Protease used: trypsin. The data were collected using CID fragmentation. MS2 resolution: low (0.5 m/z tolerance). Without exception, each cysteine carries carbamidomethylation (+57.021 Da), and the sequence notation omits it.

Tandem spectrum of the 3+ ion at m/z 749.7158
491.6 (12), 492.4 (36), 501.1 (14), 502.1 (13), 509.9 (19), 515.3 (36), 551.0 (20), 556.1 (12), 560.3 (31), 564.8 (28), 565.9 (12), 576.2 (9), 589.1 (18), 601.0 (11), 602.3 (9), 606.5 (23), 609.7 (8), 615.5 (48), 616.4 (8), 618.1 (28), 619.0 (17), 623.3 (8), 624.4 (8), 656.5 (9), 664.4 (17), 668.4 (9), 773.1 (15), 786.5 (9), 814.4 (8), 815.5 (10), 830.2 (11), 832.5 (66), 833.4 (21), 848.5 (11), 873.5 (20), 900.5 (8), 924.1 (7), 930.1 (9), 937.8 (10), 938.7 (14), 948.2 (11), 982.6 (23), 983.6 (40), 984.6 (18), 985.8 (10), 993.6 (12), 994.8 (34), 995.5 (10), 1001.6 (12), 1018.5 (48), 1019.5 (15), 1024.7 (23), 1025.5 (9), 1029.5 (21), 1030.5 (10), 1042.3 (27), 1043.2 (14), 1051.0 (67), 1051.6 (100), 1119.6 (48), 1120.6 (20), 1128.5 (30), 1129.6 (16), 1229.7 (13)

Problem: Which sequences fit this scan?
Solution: YVVSHSLNEVTWENSELIK, probability 99%

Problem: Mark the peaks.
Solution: 509.9 is y8^2+ | 515.3 is b9^2+ | 560.3 is y9^2+ | 564.8 is b10^2+ | 615.5 is b11^2+ | 773.1 is b13^2+ | 786.5 is b7 | 814.4 is y7-H2O | 830.2 is b14^2+ | 832.5 is y7 | 833.4 is y7 M+1 | 873.5 is b15^2+ | 900.5 is b8 | 994.8 is b17^2+ | 1018.5 is y8 | 1019.5 is y8 M+1 | 1029.5 is b9 | 1030.5 is b9 M+1 | 1051.0 is b18^2+ | 1119.6 is y9 | 1120.6 is y9 M+1 | 1128.5 is b10 | 1129.6 is b10 M+1 | 1229.7 is b11